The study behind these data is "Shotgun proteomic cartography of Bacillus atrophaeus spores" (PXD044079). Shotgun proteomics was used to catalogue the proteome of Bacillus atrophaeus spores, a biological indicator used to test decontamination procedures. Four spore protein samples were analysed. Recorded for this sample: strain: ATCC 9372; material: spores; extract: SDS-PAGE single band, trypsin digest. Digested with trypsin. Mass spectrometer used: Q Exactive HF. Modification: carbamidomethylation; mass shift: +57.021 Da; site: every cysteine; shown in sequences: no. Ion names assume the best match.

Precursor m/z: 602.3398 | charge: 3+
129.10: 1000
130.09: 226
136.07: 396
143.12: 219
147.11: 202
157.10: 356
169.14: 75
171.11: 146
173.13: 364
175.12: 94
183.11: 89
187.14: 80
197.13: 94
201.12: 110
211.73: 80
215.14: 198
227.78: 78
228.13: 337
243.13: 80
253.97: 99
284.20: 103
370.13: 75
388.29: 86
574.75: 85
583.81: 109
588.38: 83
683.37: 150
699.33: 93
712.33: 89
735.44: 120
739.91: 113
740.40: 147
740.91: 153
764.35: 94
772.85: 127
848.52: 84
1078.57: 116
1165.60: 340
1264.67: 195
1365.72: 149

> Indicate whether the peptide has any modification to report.
Nope.

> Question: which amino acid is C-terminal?
K, that is, lysine.

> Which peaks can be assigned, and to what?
[(147.11, "y1 +K"), (388.29, "y3 +KI"), (588.38, "y5 +AE"), (735.44, "y6 +F"), (848.52, "y7 +L"), (1078.57, "y9 +DD"), (1165.60, "y10 +S"), (1264.67, "y11 +V"), (1365.72, "y12 +T"), (683.37, "y12 2+"), (739.91, "y13 2+ +L"), (157.10, "b2 +GV"), (228.13, "b3 +A"), (130.09, "y1-NH3"), (129.10, "a2"), (143.12, "int. VA-CO"), (171.11, "int. VA"), (173.13, "int. TV-CO"), (183.11, "int. TV-H2O"), (187.14, "int. LT-CO"), (197.13, "int. LT-H2O"), (201.12, "int. TV"), (215.14, "int. LT"), (284.20, "int. AVL")]

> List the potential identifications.
GVAVLTVSDDLFAEKIK (prob. 99%)